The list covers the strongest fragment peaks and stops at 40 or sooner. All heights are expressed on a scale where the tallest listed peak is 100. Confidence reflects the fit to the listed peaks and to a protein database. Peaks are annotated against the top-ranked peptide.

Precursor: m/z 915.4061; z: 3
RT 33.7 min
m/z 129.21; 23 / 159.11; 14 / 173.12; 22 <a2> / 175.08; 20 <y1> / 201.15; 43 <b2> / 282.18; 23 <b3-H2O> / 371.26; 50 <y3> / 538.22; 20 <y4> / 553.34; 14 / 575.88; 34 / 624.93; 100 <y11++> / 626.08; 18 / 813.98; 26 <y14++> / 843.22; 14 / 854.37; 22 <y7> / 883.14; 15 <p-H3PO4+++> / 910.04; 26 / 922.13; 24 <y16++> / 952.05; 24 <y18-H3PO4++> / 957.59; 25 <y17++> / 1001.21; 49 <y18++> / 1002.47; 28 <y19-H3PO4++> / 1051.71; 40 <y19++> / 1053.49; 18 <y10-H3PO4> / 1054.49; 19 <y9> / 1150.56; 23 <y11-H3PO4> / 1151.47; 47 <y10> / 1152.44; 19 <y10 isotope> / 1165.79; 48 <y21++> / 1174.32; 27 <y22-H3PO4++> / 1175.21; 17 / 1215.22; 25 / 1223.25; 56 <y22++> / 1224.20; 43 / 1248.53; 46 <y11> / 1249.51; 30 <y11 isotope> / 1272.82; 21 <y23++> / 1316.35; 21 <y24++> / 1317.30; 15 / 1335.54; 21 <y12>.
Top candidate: LSVDNNTSATDYKSPPAENSDS[+79.9663]PVR - good
Modifications: phosphorylation on S22
Error: -0.3 ppm
Explained intensity: 79%
Taxon: Mus musculus
Precursor neutral mass: 2743.196 Da
Order not fixed by the main ion series: T10-D11, Y12-K13, A17-E18, N19-D21, P23-V24

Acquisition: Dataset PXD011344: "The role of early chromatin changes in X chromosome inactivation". Species: Mus musculus. Conditions of this sample: strain: TX1072 female embryonic stem cell line or derived clone; material: embryonic stem cell nuclear extract; extract: anti-FLAG immunoprecipitation, on-bead digest. Digestion of the proteins employed trypsin. Spectra were acquired by HCD fragmentation; the instrument was Orbitrap Fusion. Fragment m/z values are accurate only to about 0.5.